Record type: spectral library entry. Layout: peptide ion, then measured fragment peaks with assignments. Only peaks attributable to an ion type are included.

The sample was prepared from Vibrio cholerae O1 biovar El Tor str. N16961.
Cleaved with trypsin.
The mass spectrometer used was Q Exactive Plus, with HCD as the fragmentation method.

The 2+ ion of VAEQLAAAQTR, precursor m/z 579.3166
101.0709 11 imm Q
102.0548 6 imm E
143.1173 16 a2
171.1121 27 b2
173.0912 3 int(AE-28)
175.1182 8 y1
201.0862 10 int(AE)
214.1174 3 int(AAA)
214.1548 3 int(QL-28)
240.0970 12 int(EQ-18)
242.1496 3 int(QL)
258.1075 13 int(EQ)
276.1652 4 y2
300.1540 9 b3
329.1444 13 int(AEQ)
353.1798 8 int(EQL-18)
371.1905 3 int(EQL)
387.1986 2 y3-17
404.2232 7 y3
420.7370 5 y8-18(2+)
428.2127 8 b4
442.2285 5 int(AEQL)
475.2603 24 y4
541.2958 3 b5
546.2967 50 y5
617.3336 100 y6
730.4178 58 y7
841.4548 7 y8-17
858.4760 28 y8
969.4998 3 y9-18
987.5178 17 y9
1058.5461 7 y10
Reliability: 99%

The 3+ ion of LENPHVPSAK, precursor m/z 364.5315
102.0549 23 imm E
110.0710 64 imm H
129.1017 89 y1-18
130.0858 53 y1-17
147.1122 73 y1
201.1230 9 y2-17
215.1382 41 a2
218.1489 18 y2
243.1325 18 b2
305.1809 14 y3
319.6834 30 y6(2+)
334.1853 18 int(PHV)
368.2086 42 y7(2+)
402.2329 100 y4
448.2294 13 int(NPHV)
478.2030 10 int(ENPH)
480.7461 11 y9-18(2+)
501.3021 40 y5
591.2838 10 b5
638.3583 16 y6
735.4121 27 y7
Reliability: 99%